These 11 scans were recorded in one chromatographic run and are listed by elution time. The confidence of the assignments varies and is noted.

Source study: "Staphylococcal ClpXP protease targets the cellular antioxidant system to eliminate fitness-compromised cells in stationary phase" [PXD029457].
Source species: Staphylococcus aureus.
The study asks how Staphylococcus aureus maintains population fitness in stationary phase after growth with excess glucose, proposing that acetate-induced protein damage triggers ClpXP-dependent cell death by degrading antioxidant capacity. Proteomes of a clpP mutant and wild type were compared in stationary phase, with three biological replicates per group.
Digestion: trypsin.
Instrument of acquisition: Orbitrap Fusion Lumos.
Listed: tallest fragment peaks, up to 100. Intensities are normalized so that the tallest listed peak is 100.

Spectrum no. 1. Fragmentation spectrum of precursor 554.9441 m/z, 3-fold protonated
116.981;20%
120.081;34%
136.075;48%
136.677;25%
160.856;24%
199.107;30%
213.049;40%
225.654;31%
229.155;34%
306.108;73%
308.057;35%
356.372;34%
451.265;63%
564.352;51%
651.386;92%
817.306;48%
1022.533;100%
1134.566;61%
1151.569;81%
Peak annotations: y3 +YIR = 451.27, y4 +L = 564.35, y5 +S = 651.39, y9 = 1022.53, y10 +E = 1151.57, immonium Y = 136.08
Peptide candidates:
1) EWVPEGEGQSLYIR, probability 85%

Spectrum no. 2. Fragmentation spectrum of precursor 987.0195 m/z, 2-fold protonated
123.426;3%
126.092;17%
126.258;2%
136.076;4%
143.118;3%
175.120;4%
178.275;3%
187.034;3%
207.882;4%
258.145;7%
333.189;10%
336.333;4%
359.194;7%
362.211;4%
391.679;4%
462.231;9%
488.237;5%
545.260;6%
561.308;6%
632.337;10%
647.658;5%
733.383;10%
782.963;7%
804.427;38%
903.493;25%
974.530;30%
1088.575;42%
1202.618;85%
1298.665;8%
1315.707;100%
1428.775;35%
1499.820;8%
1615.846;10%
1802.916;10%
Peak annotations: y1 +R = 175.12, y3 +TG = 333.19, y4 +E = 462.23, y5 +V = 561.31, y6 +A = 632.34, y7 +T = 733.38, y8 +A = 804.43, y9 +V = 903.49, y10 +A = 974.53, y11 +N = 1088.58, y12 +N = 1202.62, y13 +L = 1315.71, y14 +L = 1428.78, y15 +A = 1499.82, y18 +STD = 1802.92, b2 +K[+42.0106]S = 258.15, b3 +T = 359.19, b5 +DA = 545.26, y13-NH3 = 1298.67, a1 = 143.12, immonium K(ac)-NH3 = 126.09
Peptide candidates:
1) K[+42.0106]STDALLNNAVATAVETGR, probability 80%
2) [+42.0106]-KSTDALLNNAVATAVETGR, probability 10%

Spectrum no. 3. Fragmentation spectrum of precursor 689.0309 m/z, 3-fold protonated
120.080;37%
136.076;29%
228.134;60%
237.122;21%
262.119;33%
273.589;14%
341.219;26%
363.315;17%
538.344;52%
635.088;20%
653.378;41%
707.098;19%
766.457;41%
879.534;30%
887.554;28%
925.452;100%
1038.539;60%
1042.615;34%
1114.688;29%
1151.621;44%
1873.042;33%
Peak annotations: y4 = 538.34, y5 +N[+0.9840] = 653.38, y6 +L = 766.46, y7 +I = 879.53, y8 +Y = 1042.62, b2 +FN = 262.12, immonium F = 120.08, immonium Y = 136.08
Peptide candidates:
1) FNLNYEEIYILN[+0.9840]HILR, probability 90%

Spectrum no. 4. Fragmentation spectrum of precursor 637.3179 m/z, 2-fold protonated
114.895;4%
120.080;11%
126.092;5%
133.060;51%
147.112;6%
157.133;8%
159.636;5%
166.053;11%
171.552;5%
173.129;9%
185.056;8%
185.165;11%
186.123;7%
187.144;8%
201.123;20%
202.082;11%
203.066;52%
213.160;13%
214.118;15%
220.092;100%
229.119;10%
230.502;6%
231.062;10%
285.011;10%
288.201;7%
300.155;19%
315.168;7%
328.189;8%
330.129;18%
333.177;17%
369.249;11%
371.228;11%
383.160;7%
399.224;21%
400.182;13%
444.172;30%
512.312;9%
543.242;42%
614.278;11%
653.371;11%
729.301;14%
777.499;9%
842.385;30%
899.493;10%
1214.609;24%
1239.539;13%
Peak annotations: y1 +N = 133.06, y2 +S = 220.09, y3 +I = 333.18, b2 +DD = 231.06, b3 +V = 330.13, b4 +N = 444.17, b5 +V = 543.24, b6 +A = 614.28, b7 +D = 729.30, b8 +L = 842.39, y2-H2O = 202.08, y3-H2O = 315.17, a2 = 203.07, internal-IS-CO = 173.13, internal-LV-CO = 185.17, internal-VN-CO = 186.12, internal-IS = 201.12, internal-LV = 213.16, internal-VN = 214.12, internal-DL = 229.12, internal-ADL = 300.16, internal-DLV = 328.19, internal-VADL = 399.22, internal-NVAD = 400.18
Peptide candidates:
1) DDVNVADLVISN, probability 99%

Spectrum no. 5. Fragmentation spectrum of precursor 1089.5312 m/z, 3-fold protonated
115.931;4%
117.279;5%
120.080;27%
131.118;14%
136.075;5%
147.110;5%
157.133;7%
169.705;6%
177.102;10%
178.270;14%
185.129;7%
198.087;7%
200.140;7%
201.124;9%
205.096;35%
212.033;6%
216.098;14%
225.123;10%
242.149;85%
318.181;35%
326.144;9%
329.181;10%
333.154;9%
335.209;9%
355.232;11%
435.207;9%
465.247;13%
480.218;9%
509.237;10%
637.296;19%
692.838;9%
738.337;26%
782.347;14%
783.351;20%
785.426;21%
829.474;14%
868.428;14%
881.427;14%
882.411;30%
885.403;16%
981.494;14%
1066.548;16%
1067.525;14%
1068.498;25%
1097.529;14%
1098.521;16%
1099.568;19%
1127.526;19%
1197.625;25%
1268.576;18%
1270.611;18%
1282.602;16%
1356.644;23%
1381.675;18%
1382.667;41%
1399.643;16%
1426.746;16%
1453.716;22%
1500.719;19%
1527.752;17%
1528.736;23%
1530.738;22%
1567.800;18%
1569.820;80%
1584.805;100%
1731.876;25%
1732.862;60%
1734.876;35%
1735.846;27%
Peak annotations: y1 +K = 147.11, y4 +NFG = 465.25, y6 +GD = 637.30, y7 +T = 738.34, y8 +F = 885.40, y13 = 1500.72, y15 +PH = 1734.88, y19^2 = 1098.52, b2 +IQ = 242.15, b3 +S = 329.18, b2-NH3 = 225.12, immonium F = 120.08
Peptide candidates:
1) IQSQVTIEDGFENAPHAFK[+42.0106]NLFTGDNFGK, probability 30%

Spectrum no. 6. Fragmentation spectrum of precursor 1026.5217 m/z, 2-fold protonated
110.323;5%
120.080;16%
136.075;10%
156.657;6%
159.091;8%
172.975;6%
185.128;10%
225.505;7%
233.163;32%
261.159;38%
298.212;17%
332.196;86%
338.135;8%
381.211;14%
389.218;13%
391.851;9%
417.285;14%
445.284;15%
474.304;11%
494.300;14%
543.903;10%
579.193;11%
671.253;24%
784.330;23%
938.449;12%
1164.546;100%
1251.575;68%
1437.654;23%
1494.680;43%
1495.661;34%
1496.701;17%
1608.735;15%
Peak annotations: y3 +FSK = 381.21, y4 +I = 494.30, y8 = 938.45, y10 +PE = 1164.55, y11 +S = 1251.58, y12 +W = 1437.65, y13 +G = 1494.68, b2 +FI = 261.16, b3 +A = 332.20, b4 +L = 445.28, a2 = 233.16, a4 = 417.29, internal-IA = 185.13, internal-IAL = 298.21, internal-PEGEEE = 671.25, immonium F = 120.08, immonium W = 159.09
Peptide candidates:
1) FIALLGWSPEGEEEIFSK, probability 99%

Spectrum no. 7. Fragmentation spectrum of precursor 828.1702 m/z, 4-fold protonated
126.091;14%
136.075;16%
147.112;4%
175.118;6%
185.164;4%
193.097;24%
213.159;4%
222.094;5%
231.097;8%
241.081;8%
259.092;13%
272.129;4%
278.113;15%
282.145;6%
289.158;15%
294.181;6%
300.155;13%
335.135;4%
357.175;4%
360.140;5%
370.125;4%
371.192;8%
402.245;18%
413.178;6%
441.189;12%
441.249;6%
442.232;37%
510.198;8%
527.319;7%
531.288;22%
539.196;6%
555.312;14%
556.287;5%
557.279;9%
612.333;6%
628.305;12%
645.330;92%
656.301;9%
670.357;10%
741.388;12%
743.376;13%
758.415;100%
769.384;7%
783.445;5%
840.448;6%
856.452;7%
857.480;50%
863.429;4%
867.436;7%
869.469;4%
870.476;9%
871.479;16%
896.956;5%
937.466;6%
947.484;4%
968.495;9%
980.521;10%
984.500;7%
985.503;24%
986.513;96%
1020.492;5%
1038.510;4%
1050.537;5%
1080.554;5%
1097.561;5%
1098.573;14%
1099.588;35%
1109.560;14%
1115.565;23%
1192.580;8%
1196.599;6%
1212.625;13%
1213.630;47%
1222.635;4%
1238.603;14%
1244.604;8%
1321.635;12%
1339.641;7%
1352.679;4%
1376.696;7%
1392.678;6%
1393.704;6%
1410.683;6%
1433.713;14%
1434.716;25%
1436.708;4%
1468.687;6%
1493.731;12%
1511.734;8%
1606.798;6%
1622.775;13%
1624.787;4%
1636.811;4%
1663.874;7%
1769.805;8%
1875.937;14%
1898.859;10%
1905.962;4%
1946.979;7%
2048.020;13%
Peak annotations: y1 +R = 175.12, y2 +N = 289.16, y3 +L = 402.25, y4 +E = 531.29, y5 +N = 645.33, y6 +L = 758.42, y7 +V = 857.48, y9 +EE = 1115.57, y10 +E = 1244.60, y25^2 = 1434.72, b4 = 442.23, b5 +I = 555.31, b6 +G = 612.33, b7 +M = 743.38, b8 +I = 856.45, b15 = 1663.87, b16^2 +E = 896.96, b17^2 +T = 947.48, y5-NH3 = 628.31, y6-NH3 = 741.39, y7-NH3 = 840.45, y9-H2O = 1097.56, b17-H2O = 1875.94, b18-H2O = 1946.98, b19-H2O = 2048.02, a5 = 527.32, internal-IV-CO = 185.16, internal-IV = 213.16, internal-ET = 231.10, internal-EE-H2O = 241.08, internal-EE = 259.09, internal-EK[+42.0106]-H2O = 282.15, internal-EK[+42.0106] = 300.16, internal-LNE = 357.18, internal-EET = 360.14, internal-AEK[+42.0106] = 371.19, immonium K(ac)-NH3 = 126.09
Peptide candidates:
1) AAEK[+42.0106]IGMISEIVHLEETATEEEVLNELNR, probability 65%
2) [+42.0106]-AAEKIGMISEIVHLEETATEEEVLNELNR, probability 20%

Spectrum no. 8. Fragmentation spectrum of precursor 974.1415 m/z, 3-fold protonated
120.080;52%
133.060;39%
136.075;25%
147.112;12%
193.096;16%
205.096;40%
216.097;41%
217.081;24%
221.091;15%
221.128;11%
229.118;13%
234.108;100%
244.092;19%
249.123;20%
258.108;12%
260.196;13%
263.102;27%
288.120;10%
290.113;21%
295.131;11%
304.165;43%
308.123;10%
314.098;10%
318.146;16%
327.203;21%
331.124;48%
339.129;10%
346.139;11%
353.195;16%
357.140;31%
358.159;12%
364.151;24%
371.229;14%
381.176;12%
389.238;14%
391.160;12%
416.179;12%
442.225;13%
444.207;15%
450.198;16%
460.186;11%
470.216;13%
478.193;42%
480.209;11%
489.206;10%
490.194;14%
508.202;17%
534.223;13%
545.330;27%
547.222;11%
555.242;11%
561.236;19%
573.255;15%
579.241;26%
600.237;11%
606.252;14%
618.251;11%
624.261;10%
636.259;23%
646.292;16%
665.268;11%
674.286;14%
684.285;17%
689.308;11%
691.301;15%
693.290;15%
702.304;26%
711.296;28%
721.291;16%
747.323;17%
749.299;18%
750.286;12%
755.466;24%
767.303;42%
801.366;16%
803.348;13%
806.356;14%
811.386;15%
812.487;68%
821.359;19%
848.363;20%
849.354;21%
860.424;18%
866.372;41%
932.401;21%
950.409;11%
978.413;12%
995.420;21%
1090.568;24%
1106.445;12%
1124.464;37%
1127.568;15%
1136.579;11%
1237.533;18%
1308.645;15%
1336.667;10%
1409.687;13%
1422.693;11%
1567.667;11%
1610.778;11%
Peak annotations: y1 +K = 147.11, y2 +L = 260.20, y3 +E = 389.24, y5 +GV = 545.33, y7 +PL = 755.47, y8 +G = 812.49, y10 +DY = 1090.57, y11 +W[+31.9898] = 1308.65, y12 +T = 1409.69, y14 +SN = 1610.78, b2 +GF = 205.10, b3 +V = 304.17, y3-H2O = 371.23, immonium F = 120.08, immonium Y = 136.08
Peptide candidates:
1) GFVFPGSDIYGGLSNTW[+31.9898]DYGPLGVELK, probability 40%

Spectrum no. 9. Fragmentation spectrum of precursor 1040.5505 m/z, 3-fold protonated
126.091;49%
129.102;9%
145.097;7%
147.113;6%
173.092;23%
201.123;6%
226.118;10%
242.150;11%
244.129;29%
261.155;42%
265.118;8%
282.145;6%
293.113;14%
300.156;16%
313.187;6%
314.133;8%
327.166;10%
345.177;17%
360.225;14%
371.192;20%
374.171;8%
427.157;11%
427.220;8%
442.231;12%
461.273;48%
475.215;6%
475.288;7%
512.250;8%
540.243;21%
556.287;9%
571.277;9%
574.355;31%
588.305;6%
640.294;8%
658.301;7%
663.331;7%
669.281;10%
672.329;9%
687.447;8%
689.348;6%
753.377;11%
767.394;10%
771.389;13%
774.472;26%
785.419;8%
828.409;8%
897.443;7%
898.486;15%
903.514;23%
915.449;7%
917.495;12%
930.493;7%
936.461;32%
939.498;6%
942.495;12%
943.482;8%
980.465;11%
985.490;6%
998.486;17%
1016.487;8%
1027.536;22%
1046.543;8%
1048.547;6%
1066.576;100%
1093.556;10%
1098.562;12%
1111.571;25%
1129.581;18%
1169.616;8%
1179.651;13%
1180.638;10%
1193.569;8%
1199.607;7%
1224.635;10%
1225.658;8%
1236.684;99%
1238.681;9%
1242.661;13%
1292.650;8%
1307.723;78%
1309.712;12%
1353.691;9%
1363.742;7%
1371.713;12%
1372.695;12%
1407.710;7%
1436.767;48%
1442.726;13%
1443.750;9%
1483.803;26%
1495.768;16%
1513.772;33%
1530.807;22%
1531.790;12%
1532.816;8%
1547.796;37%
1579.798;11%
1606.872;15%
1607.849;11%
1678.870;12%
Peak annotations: no ion series assigned
Peptide candidates: no peptide assigned

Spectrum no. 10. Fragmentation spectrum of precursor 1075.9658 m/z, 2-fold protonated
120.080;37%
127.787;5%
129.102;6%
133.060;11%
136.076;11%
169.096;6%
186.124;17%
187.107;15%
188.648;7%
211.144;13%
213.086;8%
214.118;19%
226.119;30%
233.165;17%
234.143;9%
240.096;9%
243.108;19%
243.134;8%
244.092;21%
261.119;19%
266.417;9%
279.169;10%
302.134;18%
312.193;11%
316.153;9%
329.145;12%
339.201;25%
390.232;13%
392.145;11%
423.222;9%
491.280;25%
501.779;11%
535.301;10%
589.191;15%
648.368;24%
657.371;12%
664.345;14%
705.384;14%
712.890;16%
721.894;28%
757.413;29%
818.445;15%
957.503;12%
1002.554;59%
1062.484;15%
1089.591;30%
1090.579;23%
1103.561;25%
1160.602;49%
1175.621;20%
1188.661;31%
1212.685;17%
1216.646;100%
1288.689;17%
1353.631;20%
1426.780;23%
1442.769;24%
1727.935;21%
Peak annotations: y1 +N = 133.06, y2 +Q = 261.12, b2 +EN = 244.09, y2-H2O = 243.11, b5-H2O = 589.19, immonium F = 120.08, immonium Y = 136.08
Peptide candidates:
1) ENM[+15.9949]TDVIQDFEYFLEQN, probability 40%

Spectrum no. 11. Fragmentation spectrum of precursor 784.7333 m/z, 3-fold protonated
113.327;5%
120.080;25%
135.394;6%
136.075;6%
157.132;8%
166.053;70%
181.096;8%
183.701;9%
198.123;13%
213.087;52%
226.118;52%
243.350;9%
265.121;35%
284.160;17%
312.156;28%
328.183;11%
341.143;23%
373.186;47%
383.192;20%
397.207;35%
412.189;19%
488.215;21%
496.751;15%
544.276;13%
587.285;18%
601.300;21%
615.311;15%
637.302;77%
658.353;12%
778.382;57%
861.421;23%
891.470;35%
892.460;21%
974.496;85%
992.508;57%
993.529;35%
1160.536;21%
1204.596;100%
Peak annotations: y1 +M[+15.9949] = 166.05, y2 +V = 265.12, y3 +F = 412.19, y5 +PQ = 637.30, b7 = 778.38, b8 +L = 891.47, b9 +T = 992.51, b11 +PD = 1204.60, b9-H2O = 974.50, internal-PQ-CO = 198.12, internal-PD = 213.09, internal-PQ = 226.12, internal-PDV = 312.16, internal-PQF = 373.19, internal-PDVA = 383.19, internal-PLAD = 397.21, internal-DPQF = 488.22, internal-PLADF = 544.28, internal-PLADFA = 615.31, immonium F = 120.08, immonium Y = 136.08
Peptide candidates:
1) YPLADFALTPDVAIIDPQFVM[+15.9949], probability 90%